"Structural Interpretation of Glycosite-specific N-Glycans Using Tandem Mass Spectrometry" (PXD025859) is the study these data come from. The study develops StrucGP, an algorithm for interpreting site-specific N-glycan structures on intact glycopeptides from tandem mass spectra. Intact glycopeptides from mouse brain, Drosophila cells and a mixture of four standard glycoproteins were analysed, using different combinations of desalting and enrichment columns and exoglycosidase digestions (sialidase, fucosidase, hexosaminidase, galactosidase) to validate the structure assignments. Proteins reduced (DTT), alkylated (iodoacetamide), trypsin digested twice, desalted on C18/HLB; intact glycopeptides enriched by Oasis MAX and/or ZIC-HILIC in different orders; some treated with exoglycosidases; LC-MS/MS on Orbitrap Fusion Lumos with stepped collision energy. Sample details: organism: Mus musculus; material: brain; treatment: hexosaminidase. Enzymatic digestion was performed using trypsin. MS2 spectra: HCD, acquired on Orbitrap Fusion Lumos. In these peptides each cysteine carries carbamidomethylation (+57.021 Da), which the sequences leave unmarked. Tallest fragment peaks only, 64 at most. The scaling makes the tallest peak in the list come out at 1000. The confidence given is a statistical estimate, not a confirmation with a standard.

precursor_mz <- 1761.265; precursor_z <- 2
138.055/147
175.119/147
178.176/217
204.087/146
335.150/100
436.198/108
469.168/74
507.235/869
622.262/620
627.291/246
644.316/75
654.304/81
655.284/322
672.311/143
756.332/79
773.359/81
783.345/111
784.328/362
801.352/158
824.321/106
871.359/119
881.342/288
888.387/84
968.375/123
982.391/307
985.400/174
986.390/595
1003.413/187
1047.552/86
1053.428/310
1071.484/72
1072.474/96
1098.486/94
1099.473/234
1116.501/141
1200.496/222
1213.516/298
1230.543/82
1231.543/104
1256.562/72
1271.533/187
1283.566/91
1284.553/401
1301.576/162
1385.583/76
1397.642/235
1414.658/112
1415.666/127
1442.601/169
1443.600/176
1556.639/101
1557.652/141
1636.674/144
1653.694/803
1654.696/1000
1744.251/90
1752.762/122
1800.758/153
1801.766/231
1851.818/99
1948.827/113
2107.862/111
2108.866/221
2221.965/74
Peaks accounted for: 175.119 [y1], 335.150 [y2], 436.198 [y3], 469.168 [int HESD], 507.235 [y4], 622.262 [y5], 644.316 [a6], 654.304 [b6-H2O], 655.284 [b6-NH3], 672.311 [b6], 773.359 [a7], 783.345 [b7-H2O], 784.328 [b7-NH3], 801.352 [b7], 824.321 [y7], 871.359 [b8-NH3], 881.342 [y8], 888.387 [b8], 982.391 [y9], 985.400 [b9-H2O], 986.390 [b9-NH3], 1003.413 [b9], 1053.428 [y10], 1098.486 [b10-H2O], 1099.473 [b10-NH3], 1116.501 [b10], 1200.496 [y11], 1213.516 [b11-NH3], 1230.543 [b11], 1231.543 [b11 13C], 1271.533 [y12], 1283.566 [b12-H2O], 1284.553 [b12-NH3], 1301.576 [b12], 1385.583 [y13], 1397.642 [b13-NH3], 1414.658 [b13], 1415.666 [b13 13C], 1442.601 [y14], 1443.600 [y14 13C], 1556.639 [y15], 1557.652 [b14-NH3], 1636.674 [y16-NH3], 1653.694 [y16], 1654.696 [y16 13C], 1752.762 [p-NH3(2+)], 1800.758 [y17], 1801.766 [y17 13C], 1851.818 [b16-NH3], 2107.862 [y19], 2108.866 [y19 13C]
Best candidate: QTFTGHESDINAICFFPNGNAFATGSDDATCR
Reliability: 0.99
Mods: only the fixed ones; Molecular formula: C149H217N43O53S2; Intensity explained: 88%; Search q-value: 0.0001